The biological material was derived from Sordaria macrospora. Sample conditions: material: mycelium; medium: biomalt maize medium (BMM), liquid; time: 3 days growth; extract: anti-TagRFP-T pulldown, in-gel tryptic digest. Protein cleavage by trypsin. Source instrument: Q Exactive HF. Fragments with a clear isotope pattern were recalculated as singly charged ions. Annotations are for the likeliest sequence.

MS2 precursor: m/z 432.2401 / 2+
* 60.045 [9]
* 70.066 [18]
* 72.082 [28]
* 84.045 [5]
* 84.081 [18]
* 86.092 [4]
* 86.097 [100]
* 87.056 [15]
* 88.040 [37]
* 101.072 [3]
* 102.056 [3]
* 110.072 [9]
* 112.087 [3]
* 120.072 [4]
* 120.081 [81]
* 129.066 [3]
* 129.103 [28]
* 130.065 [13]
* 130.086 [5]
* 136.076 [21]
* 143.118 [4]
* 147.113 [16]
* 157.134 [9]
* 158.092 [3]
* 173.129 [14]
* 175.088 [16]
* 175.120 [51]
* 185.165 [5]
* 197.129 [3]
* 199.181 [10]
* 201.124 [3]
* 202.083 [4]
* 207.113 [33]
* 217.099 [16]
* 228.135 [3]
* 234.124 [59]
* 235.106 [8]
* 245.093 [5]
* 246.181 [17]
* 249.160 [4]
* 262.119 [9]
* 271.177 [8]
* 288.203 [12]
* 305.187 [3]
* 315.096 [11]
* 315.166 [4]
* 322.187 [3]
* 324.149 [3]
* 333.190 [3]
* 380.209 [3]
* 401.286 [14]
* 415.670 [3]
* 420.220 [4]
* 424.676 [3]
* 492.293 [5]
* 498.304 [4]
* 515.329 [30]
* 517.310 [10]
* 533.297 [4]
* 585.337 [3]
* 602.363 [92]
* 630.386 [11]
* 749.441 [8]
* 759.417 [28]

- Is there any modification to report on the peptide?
  Modifications to report: none.

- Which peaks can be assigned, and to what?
  175.12 (y_1) | 288.20 (y_2) | 401.29 (y_3) | 515.33 (y_4) | 602.36 (y_5) | 749.44 (y_6) | 262.12 (b_2) | 158.09 (y_1-NH3) | 271.18 (y_2-NH3) | 498.30 (y_4-NH3) | 585.34 (y_5-NH3) | 245.09 (b_2-NH3) | 87.06 (a_1) | 234.12 (a_2) | 202.08 (internal SN) | 207.11 (internal FS-CO) | 217.10 (internal FS-H2O) | 228.14 (internal NI) | 235.11 (internal FS) | 315.17 (internal SNI) | 60.05 (imm. S) | 86.10 (imm. L/I) | 112.09 (imm. R-NH3) | 120.08 (imm. F)

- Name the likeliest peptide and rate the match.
  NFSNILR 0.99

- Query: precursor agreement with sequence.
  -0.5 ppm, based on a calculated m/z of 432.2403.

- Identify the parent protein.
  Uncharacterized protein (SMACR_01267, A0A8S9A063), residues 433 to 439.